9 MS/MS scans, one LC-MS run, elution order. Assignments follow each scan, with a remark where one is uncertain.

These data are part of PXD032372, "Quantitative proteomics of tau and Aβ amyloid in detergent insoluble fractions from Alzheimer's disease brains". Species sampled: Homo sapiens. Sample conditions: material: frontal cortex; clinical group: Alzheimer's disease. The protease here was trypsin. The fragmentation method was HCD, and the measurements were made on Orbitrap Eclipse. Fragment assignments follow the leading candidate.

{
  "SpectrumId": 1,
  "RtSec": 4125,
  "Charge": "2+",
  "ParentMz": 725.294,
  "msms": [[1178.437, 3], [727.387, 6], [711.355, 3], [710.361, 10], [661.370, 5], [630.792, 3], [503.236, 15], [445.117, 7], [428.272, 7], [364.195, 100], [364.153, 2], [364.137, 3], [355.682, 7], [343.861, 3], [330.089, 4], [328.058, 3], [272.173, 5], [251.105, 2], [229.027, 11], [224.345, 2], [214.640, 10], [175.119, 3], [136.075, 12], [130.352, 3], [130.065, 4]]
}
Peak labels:
136.08	Y immonium
175.12	y1
272.17	y2
330.09	b2
355.68	y6-NH3++
364.20	y6++
428.27	y3
445.12	b3
503.24	y8++
710.36	y6-NH3
727.39	y6
1178.44	b9
Top candidate: C[Pyro-carbamidomethyl]WDYDPSDRPR (75%)

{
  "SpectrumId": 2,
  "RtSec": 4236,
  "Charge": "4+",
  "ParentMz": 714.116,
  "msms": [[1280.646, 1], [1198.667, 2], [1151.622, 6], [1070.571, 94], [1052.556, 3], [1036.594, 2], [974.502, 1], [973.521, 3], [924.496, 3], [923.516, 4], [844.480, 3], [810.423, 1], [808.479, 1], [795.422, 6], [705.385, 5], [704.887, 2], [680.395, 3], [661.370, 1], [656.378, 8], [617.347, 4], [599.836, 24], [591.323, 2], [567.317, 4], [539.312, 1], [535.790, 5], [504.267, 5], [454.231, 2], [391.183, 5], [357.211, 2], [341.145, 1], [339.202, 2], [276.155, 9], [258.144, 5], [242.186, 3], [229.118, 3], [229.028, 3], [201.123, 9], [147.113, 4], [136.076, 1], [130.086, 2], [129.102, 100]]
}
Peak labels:
242.19	b2
339.20	b7-H2O++
591.32	y9-NH3++
599.84	y9++
656.38	y10++
704.89	y11-H2O++
705.39	y11-NH3++
923.52	b9
1198.67	y9
Top candidate: KLGVPEADLC[Carbamidomethyl]SPC[Carbamidomethyl]DILQ[Deamidated]LDFRHIR (35%) / QREHYEATIQRHLAFIDQLIEDK (10%)

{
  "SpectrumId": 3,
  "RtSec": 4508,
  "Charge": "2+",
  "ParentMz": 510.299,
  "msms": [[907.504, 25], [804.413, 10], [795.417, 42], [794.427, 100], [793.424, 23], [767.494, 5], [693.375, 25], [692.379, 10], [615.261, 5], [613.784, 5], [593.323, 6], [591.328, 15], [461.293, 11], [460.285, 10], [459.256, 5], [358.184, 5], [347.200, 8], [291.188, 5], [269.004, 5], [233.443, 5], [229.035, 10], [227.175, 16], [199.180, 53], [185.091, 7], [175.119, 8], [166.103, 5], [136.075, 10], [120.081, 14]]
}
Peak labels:
175.12	y1
199.18	a2
227.18	b2
347.20	y3
460.29	y4
591.33	y5
692.38	y6
793.42	y7
Top candidate: ILTTMLATR (99%)

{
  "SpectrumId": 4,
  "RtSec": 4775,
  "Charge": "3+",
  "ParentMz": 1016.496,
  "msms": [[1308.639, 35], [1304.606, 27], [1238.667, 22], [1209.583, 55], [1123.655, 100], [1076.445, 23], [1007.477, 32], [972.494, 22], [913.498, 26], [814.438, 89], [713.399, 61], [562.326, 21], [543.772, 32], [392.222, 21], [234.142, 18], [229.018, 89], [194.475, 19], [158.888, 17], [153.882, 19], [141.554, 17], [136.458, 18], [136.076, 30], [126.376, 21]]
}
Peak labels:
136.08	Y immonium
562.33	y11++
713.40	y7
814.44	y8
913.50	y9
1123.66	y11
1238.67	y12
Top candidate: NSMSSLPTHSTSSSYQLDPLVTPVGPTSR with an M+1 precursor (60%)

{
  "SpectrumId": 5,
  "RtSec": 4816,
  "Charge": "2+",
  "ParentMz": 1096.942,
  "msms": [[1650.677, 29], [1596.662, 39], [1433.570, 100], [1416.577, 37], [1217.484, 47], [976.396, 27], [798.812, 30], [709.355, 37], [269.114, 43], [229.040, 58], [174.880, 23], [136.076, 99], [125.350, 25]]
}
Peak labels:
136.08	Y immonium
269.11	y2
709.36	b6
798.81	b13++
976.40	y8
1217.48	b10
1433.57	b12
1596.66	b13
Top candidate: TLLDHEYDDDSEYNVDSY (85%)

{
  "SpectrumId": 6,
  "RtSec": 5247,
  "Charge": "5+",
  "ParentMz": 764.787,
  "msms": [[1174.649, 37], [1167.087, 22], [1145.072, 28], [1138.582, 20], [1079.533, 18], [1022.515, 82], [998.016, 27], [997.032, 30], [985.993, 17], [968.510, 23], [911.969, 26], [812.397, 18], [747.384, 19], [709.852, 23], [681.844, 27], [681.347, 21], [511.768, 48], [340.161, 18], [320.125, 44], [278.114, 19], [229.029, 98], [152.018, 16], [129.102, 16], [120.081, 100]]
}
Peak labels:
120.08	F immonium
129.10	y1-H2O
320.13	b3
340.16	internal PGGQ
511.77	y9++
681.35	y13++
681.84	y13++ iso1
709.85	y14++
812.40	y7
1022.52	y9
1145.07	b22++
Top candidate: GDFFPPERPQQLPHGLGGIGMGLGPGGQPIDAN[Deamidated]HLNK (30%) / GDFFPPERPQQLPHGLGGIGMGLGPGGQPIDANHLN[Deamidated]K (25%)
These differ only in where the modification sits.

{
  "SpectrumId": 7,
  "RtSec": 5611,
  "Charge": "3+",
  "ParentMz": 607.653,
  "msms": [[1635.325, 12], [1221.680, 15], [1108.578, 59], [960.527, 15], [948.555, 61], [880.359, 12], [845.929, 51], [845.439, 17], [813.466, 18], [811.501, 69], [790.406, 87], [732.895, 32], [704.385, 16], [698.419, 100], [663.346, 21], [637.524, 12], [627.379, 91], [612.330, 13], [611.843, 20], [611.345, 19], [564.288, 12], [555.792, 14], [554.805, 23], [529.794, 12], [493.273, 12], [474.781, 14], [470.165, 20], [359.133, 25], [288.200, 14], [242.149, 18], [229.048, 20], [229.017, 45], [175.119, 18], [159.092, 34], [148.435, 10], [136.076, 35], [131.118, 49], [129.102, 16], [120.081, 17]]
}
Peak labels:
159.09	W immonium
175.12	y1
242.15	b2
288.20	y2
359.13	internal N[Deamidated]GW
474.78	y8++
554.81	y9++
611.35	y10++
611.84	y10++ iso1
627.38	y5
698.42	y6
704.39	y11++
732.90	y12++
790.41	y13++
811.50	y7
845.44	y14-H2O++
845.93	y14-NH3++
948.56	y8
1108.58	y9
1221.68	y10
Top candidate: IQN[Deamidated]GWLC[Carbamidomethyl]HLAPEIIR (90%)

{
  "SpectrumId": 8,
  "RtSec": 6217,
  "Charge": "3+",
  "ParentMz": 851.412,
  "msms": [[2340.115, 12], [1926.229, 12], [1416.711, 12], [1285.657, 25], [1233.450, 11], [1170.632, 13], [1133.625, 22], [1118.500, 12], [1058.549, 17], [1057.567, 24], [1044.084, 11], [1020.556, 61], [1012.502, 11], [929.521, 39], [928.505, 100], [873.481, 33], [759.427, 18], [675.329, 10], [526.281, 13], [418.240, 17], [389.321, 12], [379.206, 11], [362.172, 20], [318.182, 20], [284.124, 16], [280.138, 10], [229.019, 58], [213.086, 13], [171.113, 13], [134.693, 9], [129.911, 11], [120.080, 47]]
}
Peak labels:
120.08	F immonium
280.14	b3
284.12	internal PDA
379.21	b4
418.24	y3
526.28	b5
759.43	y6
873.48	y7
1020.56	y8
1133.63	y9
Top candidate: AAHVFFTDSC[Carbamidomethyl]PDALFNELVK[Formyl]SR (35%)

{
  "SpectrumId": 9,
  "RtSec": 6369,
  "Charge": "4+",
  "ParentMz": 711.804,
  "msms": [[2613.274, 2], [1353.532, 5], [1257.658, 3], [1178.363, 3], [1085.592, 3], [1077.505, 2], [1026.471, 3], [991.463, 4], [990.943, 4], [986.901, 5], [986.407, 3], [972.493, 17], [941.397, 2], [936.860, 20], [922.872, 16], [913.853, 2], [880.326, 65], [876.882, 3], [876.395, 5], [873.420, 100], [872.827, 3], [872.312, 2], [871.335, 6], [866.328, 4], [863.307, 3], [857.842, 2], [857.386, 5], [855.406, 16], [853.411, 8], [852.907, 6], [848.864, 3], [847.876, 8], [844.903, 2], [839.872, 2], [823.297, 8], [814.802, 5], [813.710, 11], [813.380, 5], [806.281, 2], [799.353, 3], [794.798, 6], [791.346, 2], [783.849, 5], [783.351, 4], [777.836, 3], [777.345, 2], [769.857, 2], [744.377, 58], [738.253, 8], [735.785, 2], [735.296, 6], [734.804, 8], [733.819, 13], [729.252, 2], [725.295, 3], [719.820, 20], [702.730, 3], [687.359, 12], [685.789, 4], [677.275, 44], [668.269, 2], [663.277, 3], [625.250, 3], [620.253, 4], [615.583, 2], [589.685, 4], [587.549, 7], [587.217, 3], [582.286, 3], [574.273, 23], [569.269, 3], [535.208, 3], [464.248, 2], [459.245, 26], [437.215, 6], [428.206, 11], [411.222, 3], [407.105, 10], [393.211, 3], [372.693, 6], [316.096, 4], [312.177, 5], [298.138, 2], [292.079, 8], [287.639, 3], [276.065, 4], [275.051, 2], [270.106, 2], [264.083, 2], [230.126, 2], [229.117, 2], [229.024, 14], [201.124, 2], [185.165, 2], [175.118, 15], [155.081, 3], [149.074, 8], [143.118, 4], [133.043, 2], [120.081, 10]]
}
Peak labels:
120.08	F immonium
133.04	C(cam) immonium
155.08	internal PG
175.12	y1
201.12	internal VE-CO
229.12	internal VE
230.13	y3++
264.08	a2
276.07	internal C[Carbamidomethyl]D
287.64	y4++
292.08	b2
298.14	internal PEA
312.18	y2
372.69	y6++
407.11	b3
411.22	internal PEAL
428.21	y7-H2O++
437.22	y7++
459.25	y3
574.27	y4
582.29	internal PEALGN
687.36	y5
744.38	y6
813.38	y22+++
813.71	y22+++ iso1
855.41	y7-H2O
873.42	y7
972.49	y8
990.94	y17++
1026.47	y18++
1085.59	y9
1178.36	b10
Top candidate: MC[Carbamidomethyl]DPGMTAFEPEALGNLVEGLDFHR plus a calcium ion in place of two protons (+37.947 Da), site not determined (90%)